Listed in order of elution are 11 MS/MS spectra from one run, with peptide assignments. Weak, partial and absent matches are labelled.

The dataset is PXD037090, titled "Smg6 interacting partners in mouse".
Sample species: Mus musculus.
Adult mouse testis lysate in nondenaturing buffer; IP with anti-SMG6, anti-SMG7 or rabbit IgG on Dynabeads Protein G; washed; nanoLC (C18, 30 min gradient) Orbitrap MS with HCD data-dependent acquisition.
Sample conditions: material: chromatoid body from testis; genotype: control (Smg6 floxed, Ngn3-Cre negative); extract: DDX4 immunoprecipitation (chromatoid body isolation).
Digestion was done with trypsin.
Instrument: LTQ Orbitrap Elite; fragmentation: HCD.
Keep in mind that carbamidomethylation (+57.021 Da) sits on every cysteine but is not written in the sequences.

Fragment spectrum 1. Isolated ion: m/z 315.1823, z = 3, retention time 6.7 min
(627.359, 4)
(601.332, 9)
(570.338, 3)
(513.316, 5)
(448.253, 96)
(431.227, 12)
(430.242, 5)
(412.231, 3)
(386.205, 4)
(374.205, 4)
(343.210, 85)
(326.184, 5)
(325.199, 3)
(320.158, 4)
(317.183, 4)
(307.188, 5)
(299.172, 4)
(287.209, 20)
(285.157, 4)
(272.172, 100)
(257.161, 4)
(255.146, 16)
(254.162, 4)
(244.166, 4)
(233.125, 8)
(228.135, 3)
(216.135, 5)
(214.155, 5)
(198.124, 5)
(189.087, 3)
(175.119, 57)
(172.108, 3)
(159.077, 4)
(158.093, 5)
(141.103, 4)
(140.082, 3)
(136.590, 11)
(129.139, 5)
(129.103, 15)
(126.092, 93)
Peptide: KASSGLGAPR
Reliability: 98%
Modified residues: none; Monoisotopic mass: 942.5247 Da; Precursor mass error: +0.4 ppm; From protein: Zinc finger CCCH type containing 7B (Zc3h7b, F8VPP8)
Peak annotations:
136.59	y2^2
158.09	y1-NH3
159.08	internal-AS
172.11	y3^2
175.12	y1
228.14	internal-GLG
254.16	y2-H2O
255.15	y2-NH3
257.16	y5^2
272.17	y2
299.17	internal-GLGA
325.20	y3-H2O
326.18	y3-NH3
343.21	y3
374.21	b4
431.23	b5
513.32	y5
570.34	y6
601.33	b7

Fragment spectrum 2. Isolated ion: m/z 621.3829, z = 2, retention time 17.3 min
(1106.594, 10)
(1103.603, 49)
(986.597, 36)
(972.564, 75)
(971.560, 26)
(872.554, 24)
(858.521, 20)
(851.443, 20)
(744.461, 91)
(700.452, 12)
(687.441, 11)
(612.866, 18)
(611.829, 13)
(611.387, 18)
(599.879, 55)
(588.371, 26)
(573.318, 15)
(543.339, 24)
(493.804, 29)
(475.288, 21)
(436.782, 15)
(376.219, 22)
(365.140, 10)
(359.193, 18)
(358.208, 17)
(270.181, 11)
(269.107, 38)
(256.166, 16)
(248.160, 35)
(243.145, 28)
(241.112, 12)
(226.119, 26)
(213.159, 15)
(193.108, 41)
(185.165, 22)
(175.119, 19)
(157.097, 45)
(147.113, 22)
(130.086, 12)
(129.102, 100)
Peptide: [+43.0058]-LVNKGVLVQTK
Reliability: 90%
Modified residues: carbamylation on the N-terminus; Monoisotopic mass: 1240.7503 Da; Precursor mass error: +0.7 ppm
Peak annotations:
129.10	a1
130.09	y1-NH3
147.11	y1
157.10	b1
185.17	internal-VL-CO
213.16	internal-VL
243.15	internal-NK
248.16	y2
256.17	b2
270.18	internal-GVL
358.21	y3-H2O
359.19	y3-NH3
376.22	y3
436.78	y8^2
475.29	y4
493.80	y9^2
543.34	y10^2
588.37	y5
612.87	parent-NH3^2
687.44	y6
744.46	y7
872.55	y8
986.60	y9

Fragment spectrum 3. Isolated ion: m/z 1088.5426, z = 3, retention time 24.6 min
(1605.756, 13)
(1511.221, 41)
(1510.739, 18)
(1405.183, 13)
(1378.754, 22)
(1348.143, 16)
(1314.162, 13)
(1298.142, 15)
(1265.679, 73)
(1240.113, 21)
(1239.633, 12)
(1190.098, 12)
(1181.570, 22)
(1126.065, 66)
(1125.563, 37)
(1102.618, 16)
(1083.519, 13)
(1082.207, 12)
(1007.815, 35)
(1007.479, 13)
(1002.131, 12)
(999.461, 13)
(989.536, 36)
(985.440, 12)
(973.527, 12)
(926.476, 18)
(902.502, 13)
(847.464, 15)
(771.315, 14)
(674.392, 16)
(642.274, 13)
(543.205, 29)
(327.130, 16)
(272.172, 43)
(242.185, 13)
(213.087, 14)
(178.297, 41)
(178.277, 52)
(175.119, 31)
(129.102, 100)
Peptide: LKPDNTDVEPYMVDEHIYLSEVSNGLKR via the M+2 peak
Reliability: 50%
Runners-up: LKPDN[+0.9840]TDVEPYMVDEHIYLSEVSNGLKR via the M+1 peak - 35%
Either deamidation, or the instrument picked a heavier isotope.
From protein: Leucine-rich repeat-containing protein 34 (Lrrc34, Q9DAM1)
Peak annotations for the first candidate:
175.12	y1
242.19	b2
327.13	internal-PDN
543.21	internal-PDNTD
642.27	internal-PDNTDV
674.39	y6
902.50	y8
989.54	y9
1007.48	y26^3
1007.82	y26^3 M+1
1082.21	parent-NH3^3
1102.62	y10
1125.56	y19^2
1126.07	y19^2 M+1
1181.57	y20-NH3^2
1190.10	y20^2
1239.63	y21^2
1265.68	y11
1378.75	y12

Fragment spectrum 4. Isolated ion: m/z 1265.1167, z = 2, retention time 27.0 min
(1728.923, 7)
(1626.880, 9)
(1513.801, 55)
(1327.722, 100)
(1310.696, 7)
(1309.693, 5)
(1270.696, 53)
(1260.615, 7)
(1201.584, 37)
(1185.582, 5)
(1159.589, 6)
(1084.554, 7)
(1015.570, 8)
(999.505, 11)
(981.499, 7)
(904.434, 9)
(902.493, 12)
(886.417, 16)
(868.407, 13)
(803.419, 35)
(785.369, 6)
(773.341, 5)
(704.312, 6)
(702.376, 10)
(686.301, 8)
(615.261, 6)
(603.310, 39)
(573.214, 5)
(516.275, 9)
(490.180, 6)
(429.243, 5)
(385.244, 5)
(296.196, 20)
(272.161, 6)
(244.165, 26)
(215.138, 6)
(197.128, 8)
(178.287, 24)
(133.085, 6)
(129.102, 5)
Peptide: LDSSDPLKLN[+0.9840]DPFQPFPGNDSPK
Reliability: 30%
Runners-up: LDSSDPLKLNDPFQPFPGNDSPK via the M+1 peak - 10%; PSSWAASRGSSIPETTWNARNPR via the M+1 peak - 10%; something else - 50%
Peak annotations for the first candidate:
129.10	y1-H2O
244.17	y2
615.26	b6
1084.55	b10

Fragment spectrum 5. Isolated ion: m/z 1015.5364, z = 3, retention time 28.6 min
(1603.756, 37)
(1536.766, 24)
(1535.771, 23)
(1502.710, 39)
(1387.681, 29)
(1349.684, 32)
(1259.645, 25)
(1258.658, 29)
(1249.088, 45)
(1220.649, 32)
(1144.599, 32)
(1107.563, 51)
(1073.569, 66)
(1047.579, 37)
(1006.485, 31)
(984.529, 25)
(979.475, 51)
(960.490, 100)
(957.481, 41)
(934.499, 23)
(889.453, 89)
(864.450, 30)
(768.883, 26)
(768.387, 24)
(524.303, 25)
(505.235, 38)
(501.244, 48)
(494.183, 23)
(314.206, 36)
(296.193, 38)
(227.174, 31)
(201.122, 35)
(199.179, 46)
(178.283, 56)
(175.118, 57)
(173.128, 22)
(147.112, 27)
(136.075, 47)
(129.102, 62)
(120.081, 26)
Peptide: LLRLDGHELPPPISFDVEAPTMLPPCK via the M+2 peak
Reliability: 60%
Runners-up: something else - 40%
Peak annotations:
120.08	immonium F
129.10	y1-H2O
147.11	y1
199.18	a2
227.17	b2
501.24	y4
524.30	b9^2
934.50	b8
1047.58	b9

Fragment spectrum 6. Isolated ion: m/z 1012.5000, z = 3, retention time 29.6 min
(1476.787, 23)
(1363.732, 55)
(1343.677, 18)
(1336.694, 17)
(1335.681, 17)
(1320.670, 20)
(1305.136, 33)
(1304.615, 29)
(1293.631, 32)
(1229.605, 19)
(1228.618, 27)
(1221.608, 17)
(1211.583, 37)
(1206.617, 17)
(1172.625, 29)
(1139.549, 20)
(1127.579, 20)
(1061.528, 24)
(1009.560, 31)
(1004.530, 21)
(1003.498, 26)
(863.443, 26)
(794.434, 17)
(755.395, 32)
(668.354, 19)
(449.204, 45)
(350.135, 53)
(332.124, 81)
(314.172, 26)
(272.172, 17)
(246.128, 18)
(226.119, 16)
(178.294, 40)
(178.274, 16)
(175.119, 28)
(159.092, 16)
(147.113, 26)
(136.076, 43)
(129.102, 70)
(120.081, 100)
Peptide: DSFVMSDGKEITFLEYYSKNYGITVK via the M+1 peak
Reliability: 90%
Modified residues: none; Monoisotopic mass: 3033.4681 Da; From protein: Piwi-like protein 2 (Piwil2, Q8CDG1)
Peak annotations:
120.08	immonium F
129.10	y1-H2O
136.08	immonium Y
147.11	y1
332.12	b3-H2O
350.14	b3
449.20	b4
668.35	y11^2
794.43	y7
1009.56	y9
1172.63	y10
1293.63	y22^2
1335.68	y11
1336.69	y11 M+1

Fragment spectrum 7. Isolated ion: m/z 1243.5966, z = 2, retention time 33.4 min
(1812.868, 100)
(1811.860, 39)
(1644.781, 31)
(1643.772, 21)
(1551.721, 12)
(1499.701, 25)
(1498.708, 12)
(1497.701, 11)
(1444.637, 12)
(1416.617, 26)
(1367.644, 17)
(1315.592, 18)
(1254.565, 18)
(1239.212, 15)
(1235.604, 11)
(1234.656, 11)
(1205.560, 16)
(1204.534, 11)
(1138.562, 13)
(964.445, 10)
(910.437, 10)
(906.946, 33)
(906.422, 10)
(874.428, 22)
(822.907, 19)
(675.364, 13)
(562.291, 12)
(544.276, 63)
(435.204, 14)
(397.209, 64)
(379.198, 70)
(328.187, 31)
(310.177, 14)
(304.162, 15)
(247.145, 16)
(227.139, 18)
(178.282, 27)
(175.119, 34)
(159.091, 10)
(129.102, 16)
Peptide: VFVLDEADVMIDTQGFSDQ[+0.9840]SIR
Reliability: 70%
Runners-up: something else - 30%
Peak annotations:
175.12	y1
247.15	b2
910.44	y8
1254.57	y11
1367.64	y12
1498.71	y13

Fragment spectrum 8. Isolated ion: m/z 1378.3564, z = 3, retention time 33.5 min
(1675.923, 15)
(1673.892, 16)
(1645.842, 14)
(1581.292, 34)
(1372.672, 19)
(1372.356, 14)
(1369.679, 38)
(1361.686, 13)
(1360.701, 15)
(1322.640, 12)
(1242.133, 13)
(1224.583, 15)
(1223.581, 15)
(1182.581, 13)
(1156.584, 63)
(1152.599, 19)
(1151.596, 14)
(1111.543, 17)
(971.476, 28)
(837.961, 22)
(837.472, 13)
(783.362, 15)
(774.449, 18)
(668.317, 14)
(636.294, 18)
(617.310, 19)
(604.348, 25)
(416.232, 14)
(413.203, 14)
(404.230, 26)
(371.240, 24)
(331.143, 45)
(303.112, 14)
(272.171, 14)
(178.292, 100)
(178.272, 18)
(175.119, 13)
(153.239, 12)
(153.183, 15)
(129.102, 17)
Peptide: IITVEDHYPEGGIGGAVCAAVSMEPNIVVHNLAVMDVPR via the M+3 peak
Reliability: 60%
Runners-up: something else - 40%
Peak annotations:
175.12	y1
272.17	y2
371.24	y3
617.31	y5
837.47	y15^2
971.48	b8
1151.60	y10
1152.60	y10 M+1
1673.89	y15

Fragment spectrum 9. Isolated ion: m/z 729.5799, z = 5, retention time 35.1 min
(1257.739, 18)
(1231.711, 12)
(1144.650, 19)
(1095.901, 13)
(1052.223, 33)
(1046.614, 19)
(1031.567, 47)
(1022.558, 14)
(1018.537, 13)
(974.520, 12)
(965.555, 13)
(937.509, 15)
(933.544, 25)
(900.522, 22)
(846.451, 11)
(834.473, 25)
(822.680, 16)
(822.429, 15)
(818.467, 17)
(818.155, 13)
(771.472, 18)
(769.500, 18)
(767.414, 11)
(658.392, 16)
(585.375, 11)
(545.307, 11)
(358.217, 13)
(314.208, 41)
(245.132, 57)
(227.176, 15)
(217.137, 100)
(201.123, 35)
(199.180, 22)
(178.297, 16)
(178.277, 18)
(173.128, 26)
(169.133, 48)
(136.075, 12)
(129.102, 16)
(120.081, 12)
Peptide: IMIMTDQDQDGSHIKGLLINFIHHNWPSLLR via the M+1 peak
Reliability: 90%
Modified residues: none; Monoisotopic mass: 3641.8599 Da; From protein: DNA topoisomerase 2-alpha (Top2a, Q01320)
Peak annotations:
120.08	immonium F
217.14	a2
245.13	b2
314.21	internal-SLL
358.22	b3
585.38	y5
767.41	y12^2
937.51	y24^3
965.56	y16^2
1018.54	y26^3
1022.56	y8
1052.22	y27^3
1095.90	y28^3

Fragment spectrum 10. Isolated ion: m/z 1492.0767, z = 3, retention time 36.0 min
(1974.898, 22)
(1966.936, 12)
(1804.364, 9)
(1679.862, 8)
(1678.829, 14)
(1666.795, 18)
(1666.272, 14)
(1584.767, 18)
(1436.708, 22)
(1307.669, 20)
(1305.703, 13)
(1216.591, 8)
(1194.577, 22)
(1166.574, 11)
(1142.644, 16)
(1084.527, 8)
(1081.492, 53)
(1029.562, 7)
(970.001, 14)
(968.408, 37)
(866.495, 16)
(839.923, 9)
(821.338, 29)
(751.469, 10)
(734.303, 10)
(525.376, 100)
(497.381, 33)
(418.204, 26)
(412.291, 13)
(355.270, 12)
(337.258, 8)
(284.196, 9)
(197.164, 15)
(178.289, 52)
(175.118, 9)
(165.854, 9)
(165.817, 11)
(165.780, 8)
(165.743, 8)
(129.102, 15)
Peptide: KLLGLPEDYLYGQSTSYLTYNDFINKELILFSNSDNER via the M+1 peak
Reliability: 99%
Modified residues: none; Monoisotopic mass: 4472.2064 Da; From protein: DNA topoisomerase 2-alpha (Top2a, Q01320)
Peak annotations:
175.12	y1
284.20	internal-LLG
337.26	b3-H2O
355.27	b3
412.29	b4
418.20	y3
497.38	a5
525.38	b5
734.30	y6
751.47	b7
821.34	y7
839.92	b15^2
866.50	b8
968.41	y8
970.00	y16^2
1029.56	b9
1081.49	y9
1084.53	y18^2
1142.64	b10
1194.58	y10
1216.59	y20^2
1305.70	b11
1307.67	y11
1436.71	y12
1584.77	y27^2
1666.27	y28^2
1678.83	y14
1804.36	y30^2
1974.90	y33^2

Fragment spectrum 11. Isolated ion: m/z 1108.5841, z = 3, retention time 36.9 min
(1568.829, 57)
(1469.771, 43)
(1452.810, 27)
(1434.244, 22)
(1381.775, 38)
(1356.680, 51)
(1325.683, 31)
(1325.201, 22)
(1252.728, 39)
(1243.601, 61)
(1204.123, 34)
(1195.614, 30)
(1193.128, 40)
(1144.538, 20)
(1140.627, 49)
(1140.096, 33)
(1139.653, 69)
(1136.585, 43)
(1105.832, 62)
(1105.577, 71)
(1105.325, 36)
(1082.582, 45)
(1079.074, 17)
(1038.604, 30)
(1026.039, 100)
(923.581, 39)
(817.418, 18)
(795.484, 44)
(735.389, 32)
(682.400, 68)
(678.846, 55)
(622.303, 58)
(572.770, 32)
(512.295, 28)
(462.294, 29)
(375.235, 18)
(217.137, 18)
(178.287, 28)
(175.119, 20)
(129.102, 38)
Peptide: TLGPANLPLAQRQQYNSLLSNMSRIYSTGK via the M+2 peak
Reliability: 50%
Runners-up: something else - 50%
Peak annotations:
129.10	y1-H2O
622.30	y11^2
678.85	y12^2
735.39	y13^2
1243.60	y11
1356.68	y12
1469.77	y13